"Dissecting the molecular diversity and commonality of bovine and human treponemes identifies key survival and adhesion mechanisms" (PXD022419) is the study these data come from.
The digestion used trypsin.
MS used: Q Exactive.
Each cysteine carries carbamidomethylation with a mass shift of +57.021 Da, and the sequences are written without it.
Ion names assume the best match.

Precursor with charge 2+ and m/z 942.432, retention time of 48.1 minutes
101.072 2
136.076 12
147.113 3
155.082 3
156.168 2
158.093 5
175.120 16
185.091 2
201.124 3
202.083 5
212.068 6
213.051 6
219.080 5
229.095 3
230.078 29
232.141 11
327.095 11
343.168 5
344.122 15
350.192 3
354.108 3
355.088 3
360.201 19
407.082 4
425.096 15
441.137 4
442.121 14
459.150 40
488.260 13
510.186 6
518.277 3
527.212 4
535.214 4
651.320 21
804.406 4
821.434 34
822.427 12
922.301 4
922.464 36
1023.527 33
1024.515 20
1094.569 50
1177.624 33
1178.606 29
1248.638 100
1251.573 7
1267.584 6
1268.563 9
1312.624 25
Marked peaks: {"y1 +R": 175.120, "y2 +G": 232.141, "y3 +Q": 360.201, "y4 +Q": 488.260, "y5 +Y": 651.320, "y7 +GL": 821.434, "y8 +T": 922.464, "y9 +T": 1023.527, "y10 +A": 1094.569, "y12 +AM(+15.99)": 1312.624, "b2 +DN": 230.078, "b3 +N": 344.122, "b4 +D": 459.150, "y1-NH3": 158.093, "y3-NH3": 343.168, "y7-NH3": 804.406, "y12-CH4SO": 1248.638, "b2-H2O": 212.068, "b2-NH3": 213.051, "b3-NH3": 327.095, "b4-H2O": 441.137, "b4-NH3": 442.121, "a2": 202.083, "internal AM(+15.99)": 219.080, "internal NN": 229.095, "immonium Q": 101.072, "immonium Y": 136.076}
Candidates:
  DNNDIAM(+15.99)ATTGLYQQGR | 0.99
PTMs: oxidation on M7
Molecular formula: C76H122N24O30S
Calculated mass: 1882.8479 Da
Cleavages seen: 13 of 16
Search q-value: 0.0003
Order taken from the database: D1-N2, A6-M7, G11-L12